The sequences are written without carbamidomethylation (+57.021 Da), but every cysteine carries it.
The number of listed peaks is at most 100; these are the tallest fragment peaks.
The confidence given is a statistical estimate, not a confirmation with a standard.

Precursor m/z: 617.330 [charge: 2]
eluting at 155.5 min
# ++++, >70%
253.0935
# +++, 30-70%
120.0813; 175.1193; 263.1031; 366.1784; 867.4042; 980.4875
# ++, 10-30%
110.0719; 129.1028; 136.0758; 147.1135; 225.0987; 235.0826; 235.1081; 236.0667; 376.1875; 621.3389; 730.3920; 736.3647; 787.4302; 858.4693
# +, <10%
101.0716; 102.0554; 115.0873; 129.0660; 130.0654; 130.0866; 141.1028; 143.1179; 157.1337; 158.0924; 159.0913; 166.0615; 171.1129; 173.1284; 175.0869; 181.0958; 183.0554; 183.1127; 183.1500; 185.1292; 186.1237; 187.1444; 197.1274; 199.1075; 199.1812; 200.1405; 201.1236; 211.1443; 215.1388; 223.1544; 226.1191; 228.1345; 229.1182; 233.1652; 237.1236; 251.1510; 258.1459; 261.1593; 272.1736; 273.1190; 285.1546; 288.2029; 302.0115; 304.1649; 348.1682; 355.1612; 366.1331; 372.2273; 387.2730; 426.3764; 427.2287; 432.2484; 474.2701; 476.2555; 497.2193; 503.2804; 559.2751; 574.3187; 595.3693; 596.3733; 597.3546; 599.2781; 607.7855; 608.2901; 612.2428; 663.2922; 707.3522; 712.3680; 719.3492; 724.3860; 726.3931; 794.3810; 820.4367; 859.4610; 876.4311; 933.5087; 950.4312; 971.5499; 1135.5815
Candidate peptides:
  DFLAGGVAAAVS[+27.9949]K, high, 85%
PTMs: formylation on S12 | Chemical formula: C55H88N14O18 | Theoretical neutral mass: 1232.6401 Da | Share of listed intensity explained: 24% | Bond coverage: 7 of 12 | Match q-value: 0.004 | Organism: Homo sapiens | Measured neutral mass: 1232.645 Da
Fragment matches:
b2	263.1031
F immonium	120.0813
a2	235.1081
y10	858.4693
y9	787.4302
y1-H2O	129.1028
b3	376.1875
y1	147.1135
internal-GVA	228.1345
y11	971.5499
y1-NH3	130.0866
y6	574.3187
y5	503.2804
y4	432.2484
internal-AGGV	285.1546

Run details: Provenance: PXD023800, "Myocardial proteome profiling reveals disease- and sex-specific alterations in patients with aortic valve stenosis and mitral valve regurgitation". The specimen is from Homo sapiens. Conditions of this sample: run type: pooled QC; method: Q Exactive HF-X, label-free data-dependent acquisition, unfractionated. Enzyme used for proteolysis: trypsin. For these spectra the fragmentation method was HCD.